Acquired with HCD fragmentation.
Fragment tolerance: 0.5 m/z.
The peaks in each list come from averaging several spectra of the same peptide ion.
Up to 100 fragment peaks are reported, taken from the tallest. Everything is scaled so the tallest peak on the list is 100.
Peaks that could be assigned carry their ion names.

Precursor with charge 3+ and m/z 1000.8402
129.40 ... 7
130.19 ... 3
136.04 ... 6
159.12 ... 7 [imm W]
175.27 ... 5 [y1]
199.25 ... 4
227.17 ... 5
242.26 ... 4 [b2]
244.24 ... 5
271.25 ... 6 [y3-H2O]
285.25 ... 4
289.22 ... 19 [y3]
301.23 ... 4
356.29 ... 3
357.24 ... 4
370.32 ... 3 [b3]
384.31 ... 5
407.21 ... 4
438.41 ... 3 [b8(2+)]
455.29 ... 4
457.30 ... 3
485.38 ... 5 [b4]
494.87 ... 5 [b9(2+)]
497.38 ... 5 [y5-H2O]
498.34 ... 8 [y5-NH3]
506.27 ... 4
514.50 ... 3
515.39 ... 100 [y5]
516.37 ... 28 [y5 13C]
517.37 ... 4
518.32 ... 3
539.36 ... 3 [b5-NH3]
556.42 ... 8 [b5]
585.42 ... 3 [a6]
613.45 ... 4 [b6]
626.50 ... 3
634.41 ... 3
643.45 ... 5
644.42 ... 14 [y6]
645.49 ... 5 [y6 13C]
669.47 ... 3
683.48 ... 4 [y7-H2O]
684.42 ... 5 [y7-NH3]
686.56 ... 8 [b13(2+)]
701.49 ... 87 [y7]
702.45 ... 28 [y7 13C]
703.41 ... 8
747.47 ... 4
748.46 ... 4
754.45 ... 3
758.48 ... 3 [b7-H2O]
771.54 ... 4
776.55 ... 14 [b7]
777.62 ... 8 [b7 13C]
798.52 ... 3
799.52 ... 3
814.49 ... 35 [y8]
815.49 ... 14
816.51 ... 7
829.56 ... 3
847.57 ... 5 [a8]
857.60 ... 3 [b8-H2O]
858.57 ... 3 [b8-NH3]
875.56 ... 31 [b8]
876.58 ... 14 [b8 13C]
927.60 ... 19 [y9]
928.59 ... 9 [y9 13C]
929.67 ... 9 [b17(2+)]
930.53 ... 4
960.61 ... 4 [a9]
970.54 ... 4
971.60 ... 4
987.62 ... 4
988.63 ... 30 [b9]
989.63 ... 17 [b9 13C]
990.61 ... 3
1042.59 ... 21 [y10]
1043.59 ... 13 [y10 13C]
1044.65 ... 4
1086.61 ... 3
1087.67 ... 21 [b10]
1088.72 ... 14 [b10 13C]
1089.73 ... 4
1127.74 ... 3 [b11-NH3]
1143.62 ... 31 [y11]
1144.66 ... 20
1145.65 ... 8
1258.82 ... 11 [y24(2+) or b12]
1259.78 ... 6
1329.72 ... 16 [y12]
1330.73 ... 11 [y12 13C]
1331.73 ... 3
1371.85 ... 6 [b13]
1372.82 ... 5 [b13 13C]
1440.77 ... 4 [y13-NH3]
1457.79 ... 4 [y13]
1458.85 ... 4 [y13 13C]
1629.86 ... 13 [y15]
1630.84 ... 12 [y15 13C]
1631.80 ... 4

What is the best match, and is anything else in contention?
  KLQDAGYVIVGNIGDQWTDLLGEPEGGR	very high, 99%

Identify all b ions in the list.
b2, b3, b4, b5, b6, b7, b8, b9, b10, b13 and b17.

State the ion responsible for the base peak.
The m/z 515.39 peak is y5, meaning the last 5 residues (PEGGR), charge 1+.

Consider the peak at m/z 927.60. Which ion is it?
The peak at m/z 927.60 is y9: the last 9 residues (LLGEPEGGR), charge 1+.